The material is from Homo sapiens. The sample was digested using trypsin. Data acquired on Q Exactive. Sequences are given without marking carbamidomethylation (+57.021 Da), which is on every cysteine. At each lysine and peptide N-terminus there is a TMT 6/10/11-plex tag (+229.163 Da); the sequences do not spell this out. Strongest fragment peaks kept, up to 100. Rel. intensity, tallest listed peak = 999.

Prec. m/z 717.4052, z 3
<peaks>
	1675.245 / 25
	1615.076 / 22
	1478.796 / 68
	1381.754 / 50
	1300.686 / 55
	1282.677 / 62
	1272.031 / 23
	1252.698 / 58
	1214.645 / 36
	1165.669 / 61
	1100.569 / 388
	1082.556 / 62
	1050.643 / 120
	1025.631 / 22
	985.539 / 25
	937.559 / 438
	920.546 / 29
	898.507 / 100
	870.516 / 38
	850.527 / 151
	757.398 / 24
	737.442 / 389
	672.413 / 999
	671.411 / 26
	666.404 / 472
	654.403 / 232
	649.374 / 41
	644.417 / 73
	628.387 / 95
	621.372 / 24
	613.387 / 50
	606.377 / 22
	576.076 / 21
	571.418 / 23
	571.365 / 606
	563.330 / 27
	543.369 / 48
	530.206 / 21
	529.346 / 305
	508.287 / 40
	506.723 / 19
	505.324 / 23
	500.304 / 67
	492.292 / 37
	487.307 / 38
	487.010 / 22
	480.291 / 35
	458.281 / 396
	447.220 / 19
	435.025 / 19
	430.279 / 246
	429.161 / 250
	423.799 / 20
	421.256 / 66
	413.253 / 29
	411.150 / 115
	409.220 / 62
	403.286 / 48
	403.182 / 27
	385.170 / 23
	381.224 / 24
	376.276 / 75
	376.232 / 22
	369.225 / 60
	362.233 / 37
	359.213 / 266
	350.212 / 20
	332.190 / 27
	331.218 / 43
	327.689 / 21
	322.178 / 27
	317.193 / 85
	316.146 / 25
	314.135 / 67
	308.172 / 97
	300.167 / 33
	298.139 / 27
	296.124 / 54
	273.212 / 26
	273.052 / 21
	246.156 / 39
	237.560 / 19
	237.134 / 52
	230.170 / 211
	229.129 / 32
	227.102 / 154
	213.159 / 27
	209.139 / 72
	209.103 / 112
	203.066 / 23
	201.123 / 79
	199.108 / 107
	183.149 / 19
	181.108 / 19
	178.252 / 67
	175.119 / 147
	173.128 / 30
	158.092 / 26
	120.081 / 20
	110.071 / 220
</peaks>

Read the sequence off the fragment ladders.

The neutral mass is 2149.194 Da for the 3+ precursor at m/z 717.4052.

The y series is read from the C-terminus and starts from water plus a proton (19.018):
y1 175.119: +156.101 = R
y2 246.156: +71.037 = A
y3 317.193: +71.037 = A
y4 430.279: +113.086 = L/I
y5 529.346: +99.067 = V
y6 666.404: +137.058 = H
y7 737.442: +71.038 = A
y8 850.527: +113.085 = L/I
y9 937.559: +87.032 = S
y10 1050.643: +113.084 = L/I
y11 1165.669: +115.026 = D
y12 1252.698: +87.029 = S
y13 1381.754: +129.056 = E
y14 1478.796: +97.042 = P
Step from the last y ion to MH+: 671.41 = a stretch that the mass alone does not identify

b series, read from the N-terminus, starting from a proton (1.007):
b1 359.213: +358.206 = E with the terminal +229.16
b2 458.281: +99.068 = V
b3 571.365: +113.084 = L/I
b4 672.413: +101.048 = T
b6 898.507: +226.094 = a gap, perhaps E + P
b7 985.539: +87.032 = S
b8 1100.569: +115.030 = D
b10 1300.686: +200.117 = a gap, perhaps L/I + S, or T + V

matched_peptide = EVLTPESDISIAHVLAAR; calculated_mass = 2149.195 Da. Telling L from I takes more than these masses.

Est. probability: 99%
Marked peaks:
672.413	b4
571.365	b3
666.404	y6
937.559	y9
458.281	b2
737.442	y7
1100.569	b8
529.346	y5
359.213	b1
429.161	internal PESD
430.279	y4
654.403	b4-H2O
110.071	immonium H
230.170	tag ion
227.102	internal PE
850.527	y8
175.119	y1
1050.643	y10
209.103	internal AH
199.108	internal TP
898.507	b6
308.172	internal AHV
317.193	y3
201.123	internal IS
644.417	a4
209.139	internal HV-CO
1478.796	y14
314.135	internal PES
421.256	internal IAHV
1282.677	b10-H2O
1082.556	b8-H2O
409.220	internal SIAH
1165.669	y11
369.225	y7^2
1252.698	y12
1300.686	b10
296.124	internal PES-H2O
237.134	internal HV
1381.754	y13
543.369	a3
331.218	a1
649.374	y6-NH3
246.156	y2
870.516	a6
300.167	y3-NH3
229.129	y2-NH3
173.128	internal IS-CO
413.253	y4-NH3
403.182	internal SDIS
213.159	internal VL
158.092	y1-NH3
985.539	b7
203.066	internal SD
181.108	internal AH-CO